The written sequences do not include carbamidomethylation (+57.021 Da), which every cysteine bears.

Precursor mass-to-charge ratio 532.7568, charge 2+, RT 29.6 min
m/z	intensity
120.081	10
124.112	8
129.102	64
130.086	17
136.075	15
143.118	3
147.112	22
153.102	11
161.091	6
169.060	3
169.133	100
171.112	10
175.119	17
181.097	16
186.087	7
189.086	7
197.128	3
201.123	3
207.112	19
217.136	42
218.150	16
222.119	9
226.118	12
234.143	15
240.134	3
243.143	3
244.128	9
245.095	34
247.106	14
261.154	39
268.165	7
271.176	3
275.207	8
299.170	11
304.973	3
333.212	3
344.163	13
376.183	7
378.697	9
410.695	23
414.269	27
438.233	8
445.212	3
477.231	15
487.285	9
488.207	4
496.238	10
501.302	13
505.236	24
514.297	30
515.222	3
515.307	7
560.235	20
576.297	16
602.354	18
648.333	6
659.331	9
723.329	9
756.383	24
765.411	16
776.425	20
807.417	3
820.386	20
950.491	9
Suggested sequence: LMPM[Oxidation]VTDNK
Assignment confidence: 99%
Other possibilities: none close
Modified residues: oxidation on M4
Calculated mass: 1063.5042 Da
Explained intensity: 38%
Bond coverage: 7 of 8
Source protein: Serine/threonine-protein kinase ATR (Atr, Q9JKK8)
Species: Mus musculus
Neutral mass: 1063.499 Da
Residues the ladder does not order: L1-M2
Identified fragments:
120.081	10	n/a
124.112	8	n/a
129.102	64	y1-H2O+
130.086	17	y1-NH3+
136.075	15	n/a
143.118	3	n/a
147.112	22	y1+
153.102	11	n/a
161.091	6	n/a
169.060	3	n/a
169.133	100	n/a
171.112	10	n/a
175.119	17	n/a
181.097	16	n/a
186.087	7	n/a
189.086	7	n/a
197.128	3	n/a
201.123	3	n/a
207.112	19	n/a
217.136	42	a2+
218.150	16	n/a
222.119	9	n/a
226.118	12	n/a
234.143	15	n/a
240.134	3	n/a
243.143	3	y2-H2O+
244.128	9	y2-NH3+
245.095	34	n/a
247.106	14	n/a
261.154	39	y2+
268.165	7	n/a
271.176	3	n/a
275.207	8	n/a
299.170	11	n/a
304.973	3	n/a
333.212	3	n/a
344.163	13	int(PM[Oxidation]V)
376.183	7	y3+
378.697	9	y7-CH4SO++
410.695	23	y7++
414.269	27	n/a
438.233	8	n/a
445.212	3	int(PM[Oxidation]VT)
477.231	15	y4+
487.285	9	n/a
488.207	4	n/a
496.238	10	n/a
501.302	13	n/a
505.236	24	n/a
514.297	30	n/a
515.222	3	n/a
515.307	7	n/a
560.235	20	int(PM[Oxidation]VTD)
576.297	16	y5+
602.354	18	n/a
648.333	6	n/a
659.331	9	y6-CH4SO+
723.329	9	y6+
756.383	24	y7-CH4SO+
765.411	16	n/a
776.425	20	n/a
807.417	3	n/a
820.386	20	y7+
950.491	9	n/a

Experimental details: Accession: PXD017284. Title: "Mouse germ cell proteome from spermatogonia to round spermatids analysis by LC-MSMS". In terms of species, the sample is from Mus musculus. Recorded for this sample: material: male germ cells; fraction: fraction 3. The digest was prepared with trypsin. Fragmentation by HCD; spectra measured on Q Exactive HF.